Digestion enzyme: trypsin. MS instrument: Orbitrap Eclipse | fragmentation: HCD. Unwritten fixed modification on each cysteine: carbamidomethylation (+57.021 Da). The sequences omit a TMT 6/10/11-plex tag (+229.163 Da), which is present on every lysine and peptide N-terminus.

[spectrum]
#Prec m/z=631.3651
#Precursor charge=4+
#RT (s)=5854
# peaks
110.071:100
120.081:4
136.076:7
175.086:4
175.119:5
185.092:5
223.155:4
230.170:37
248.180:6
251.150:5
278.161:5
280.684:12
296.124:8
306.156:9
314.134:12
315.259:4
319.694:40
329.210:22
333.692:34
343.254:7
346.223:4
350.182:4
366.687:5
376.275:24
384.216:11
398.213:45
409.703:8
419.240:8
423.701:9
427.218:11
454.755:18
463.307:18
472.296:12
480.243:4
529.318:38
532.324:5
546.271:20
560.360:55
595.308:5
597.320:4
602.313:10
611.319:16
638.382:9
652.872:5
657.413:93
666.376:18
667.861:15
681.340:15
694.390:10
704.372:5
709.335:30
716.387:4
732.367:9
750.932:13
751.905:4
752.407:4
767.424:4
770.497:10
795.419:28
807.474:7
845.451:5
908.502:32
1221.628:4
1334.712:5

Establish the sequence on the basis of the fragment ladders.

The precursor appears at m/z 631.3651 with charge 4+; its neutral mass is 2521.431 Da.

y ladder, starting at 19.018 for water plus a proton, read from the C-terminus:
y1 376.275: +357.257 = K(+229.16)
y2 463.307: +87.032 = S
y3 560.360: +97.053 = P
y4 657.413: +97.053 = P
y5 770.497: +113.084 = L/I
Gap between the last y ion and the whole peptide (MH+): 1751.94 = unidentified residues

b series, N-terminal end first, starting from the mass of a proton (1.007):
b1 343.254: +342.247 = L/I with the terminal +229.16
b2 472.296: +129.042 = E
b3 529.318: +57.022 = G
b4 666.376: +137.058 = H
b5 795.419: +129.043 = E
b6 908.502: +113.083 = L/I
b(n) 1221.628: +313.126 = unidentified residues
b(n) 1334.712: +113.084 = L/I

Across the two ladders, b 1334.712 to the complement of y 770.497: 418.24 = unidentified residues

Sequence with mass gaps: LEGHEL[gap 313.126]L[gap 418.24]LPPSK. Leu and Ile weigh the same, so both are written L.

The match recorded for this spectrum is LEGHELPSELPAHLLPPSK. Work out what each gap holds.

313.126: PSE, 313.127 by calculation
418.24: PAHL, 418.233 by calculation
Calculated mass 2521.431 Da; observed 2521.431 Da.

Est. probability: 0.99
Matched peaks: 110.071 imm H; 185.092 internal-PS; 223.155 y(2)-H2O++; 230.170 intact tag; 251.150 internal-HL; 280.684 y(3)++; 296.124 internal-PSE-H2O; 306.156 internal-PAH; 314.134 internal-PSE; 315.259 a(1); 329.210 y(4)++; 333.692 b(4)++; 343.254 b(1); 376.275 y(1); 398.213 b(5)++; 419.240 internal-LPAH; 427.218 internal-ELPS; 454.755 b(6)++; 463.307 y(2); 472.296 b(2); 529.318 b(3); 532.324 internal-PAHLL; 560.360 y(3); 595.308 internal-PSELPA; 602.313 b(9)-H2O++; 611.319 b(9)++; 638.382 a(4); 657.413 y(4); 666.376 b(4); 667.861 b(10)++; 716.387 b(11)++; 750.932 y(12)-NH3++; 751.905 b(12)++; 752.407 b(12)++ iso1; 767.424 a(5); 770.497 y(5); 795.419 b(5); 908.502 b(6); 1221.628 b(9); 1334.712 b(10)